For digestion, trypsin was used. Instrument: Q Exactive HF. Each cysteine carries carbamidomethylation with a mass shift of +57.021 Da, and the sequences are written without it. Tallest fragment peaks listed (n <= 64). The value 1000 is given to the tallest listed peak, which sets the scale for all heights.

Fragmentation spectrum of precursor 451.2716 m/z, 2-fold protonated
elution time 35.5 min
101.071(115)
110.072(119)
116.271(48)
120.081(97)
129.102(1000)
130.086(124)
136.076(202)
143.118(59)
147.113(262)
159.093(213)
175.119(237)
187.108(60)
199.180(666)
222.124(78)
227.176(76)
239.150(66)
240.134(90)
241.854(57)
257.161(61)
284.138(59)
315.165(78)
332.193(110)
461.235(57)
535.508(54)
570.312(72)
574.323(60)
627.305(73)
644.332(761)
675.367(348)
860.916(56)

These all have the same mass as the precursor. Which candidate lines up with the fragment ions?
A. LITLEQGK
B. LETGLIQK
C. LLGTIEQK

A (LITLEQGK). The number of matched b and y ions is 6 for A, 1 for B and 3 for C.

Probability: 99%
What each peak is: {"101.071": "imm Q", "129.102": "y1-H2O", "130.086": "y1-NH3", "147.113": "y1", "187.108": "y2-NH3", "199.180": "a2", "227.176": "b2", "315.165": "y3-NH3", "332.193": "y3", "461.235": "y4", "574.323": "y5", "675.367": "y6"}